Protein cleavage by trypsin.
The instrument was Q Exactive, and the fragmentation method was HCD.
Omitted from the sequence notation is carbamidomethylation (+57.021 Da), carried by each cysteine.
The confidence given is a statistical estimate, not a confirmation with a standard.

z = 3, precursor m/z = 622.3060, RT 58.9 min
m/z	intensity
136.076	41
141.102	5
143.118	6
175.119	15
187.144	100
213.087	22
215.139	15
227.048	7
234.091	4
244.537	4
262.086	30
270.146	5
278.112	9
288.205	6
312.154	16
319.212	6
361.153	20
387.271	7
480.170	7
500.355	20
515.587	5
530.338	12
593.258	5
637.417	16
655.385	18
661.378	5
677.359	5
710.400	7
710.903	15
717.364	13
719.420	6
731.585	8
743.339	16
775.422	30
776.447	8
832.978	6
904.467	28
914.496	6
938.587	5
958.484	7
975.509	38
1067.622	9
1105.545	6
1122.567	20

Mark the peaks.
175.119: y1; 234.091: a2; 262.086: b2; 288.205: y2; 312.154: int PDV; 361.153: b3; 530.338: y3; 661.378: y4; 717.364: y11++; 743.339: b7; 775.422: y5; 904.467: y6; 958.484: y7-NH3; 975.509: y7; 1105.545: y8-NH3; 1122.567: y8

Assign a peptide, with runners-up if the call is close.
TCVAPDVFAENMK[GG]LR
Confidence: 99%

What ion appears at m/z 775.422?
The ion y5 gives the peak at m/z 775.422; it corresponds to the last 5 residues (NMKLR), charge 1+.